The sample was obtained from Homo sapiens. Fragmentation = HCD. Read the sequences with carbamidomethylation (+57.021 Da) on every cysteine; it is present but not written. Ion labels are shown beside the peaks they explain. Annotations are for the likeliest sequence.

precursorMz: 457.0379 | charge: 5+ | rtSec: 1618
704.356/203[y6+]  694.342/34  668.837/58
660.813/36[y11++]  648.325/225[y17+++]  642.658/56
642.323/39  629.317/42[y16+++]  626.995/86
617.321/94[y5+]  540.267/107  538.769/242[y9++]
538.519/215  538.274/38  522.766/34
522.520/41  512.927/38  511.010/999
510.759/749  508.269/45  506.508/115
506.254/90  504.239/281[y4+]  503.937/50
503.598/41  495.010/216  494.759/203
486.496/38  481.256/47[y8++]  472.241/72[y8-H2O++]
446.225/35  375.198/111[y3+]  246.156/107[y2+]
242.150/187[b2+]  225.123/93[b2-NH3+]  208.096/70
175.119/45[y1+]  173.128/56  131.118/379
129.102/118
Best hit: LQPGSPRKPPM[+15.9949]DEKSLEEAR - confident, 99%
Chemical formula: C96H161N29O33S; Calculated monoisotopic mass: 2280.1532 Da; Source protein: Glutathione S-transferase A1 (GSTA1, P08263); Neutral mass: 2280.153 Da